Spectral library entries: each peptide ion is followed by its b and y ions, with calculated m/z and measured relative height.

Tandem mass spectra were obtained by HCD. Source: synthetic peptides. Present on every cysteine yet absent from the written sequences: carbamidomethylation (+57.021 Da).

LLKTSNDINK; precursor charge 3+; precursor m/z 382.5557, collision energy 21
ion at 147.113, 40 = y1
ion at 227.175, 90 = b2
ion at 261.156, 80 = y2
ion at 374.240, 100 = y3
ion at 386.714, 40 = b7^2
ion at 460.246, 889 = y8^2
ion at 489.267, 110 = y4
ion at 516.788, 999 = y9^2
ion at 543.350, 10 = b5
ion at 603.310, 30 = y5
ion at 690.342, 40 = y6
ion at 772.420, 50 = b7
ion at 791.389, 210 = y7

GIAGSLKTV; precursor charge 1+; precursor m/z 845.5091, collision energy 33
ion at 171.113, 240 = b2
ion at 219.134, 260 = y2
ion at 242.150, 290 = b3
ion at 299.171, 200 = b4
ion at 347.229, 999 = y3
ion at 386.203, 969 = b5
ion at 460.313, 190 = y4
ion at 499.287, 320 = b6
ion at 604.366, 130 = y6
ion at 627.382, 220 = b7
ion at 675.404, 230 = y7
ion at 728.430, 919 = b8

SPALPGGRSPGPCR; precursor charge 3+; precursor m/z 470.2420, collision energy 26
ion at 175.119, 10 = y1
ion at 185.092, 50 = b2
ion at 256.129, 190 = b3
ion at 369.213, 60 = b4
ion at 472.230, 20 = y9^2
ion at 520.756, 999 = y10^2
ion at 577.298, 140 = y11^2
ion at 612.817, 230 = y12^2
ion at 661.343, 20 = y13^2

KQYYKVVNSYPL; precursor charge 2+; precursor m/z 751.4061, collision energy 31
ion at 229.155, 999 = y2
ion at 257.161, 30 = b2
ion at 392.218, 30 = y3
ion at 420.224, 20 = b3
ion at 583.287, 40 = b4
ion at 623.329, 70 = y10^2
ion at 637.332, 30 = b10^2
ion at 711.382, 50 = b5
ion at 810.451, 40 = b6
ion at 909.519, 40 = b7
ion at 1023.562, 20 = b8
ion at 1082.588, 20 = y9
ion at 1110.594, 30 = b9
ion at 1245.651, 40 = y10
ion at 1273.658, 180 = b10

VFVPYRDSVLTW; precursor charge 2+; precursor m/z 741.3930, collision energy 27
ion at 205.097, 350 = y1
ion at 247.144, 999 = b2
ion at 306.145, 609 = y2
ion at 346.213, 150 = b3
ion at 419.229, 40 = y3
ion at 482.748, 10 = b8^2
ion at 532.282, 20 = b9^2
ion at 568.790, 140 = y9^2
ion at 588.824, 10 = b10^2
ion at 618.325, 50 = y10^2
ion at 639.348, 30 = b11^2
ion at 876.457, 10 = y7
ion at 964.489, 30 = b8
ion at 1039.521, 20 = y8
ion at 1063.557, 180 = b9
ion at 1136.573, 739 = y9
ion at 1176.641, 360 = b10
ion at 1235.642, 110 = y10
ion at 1277.689, 160 = b11

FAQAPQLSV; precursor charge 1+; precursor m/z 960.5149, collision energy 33
ion at 205.118, 90 = y2
ion at 219.113, 160 = b2
ion at 318.202, 60 = y3
ion at 347.171, 659 = b3
ion at 418.208, 270 = b4
ion at 446.261, 70 = y4
ion at 515.261, 50 = b5
ion at 543.314, 999 = y5
ion at 614.351, 110 = y6
ion at 643.320, 70 = b6
ion at 756.404, 70 = b7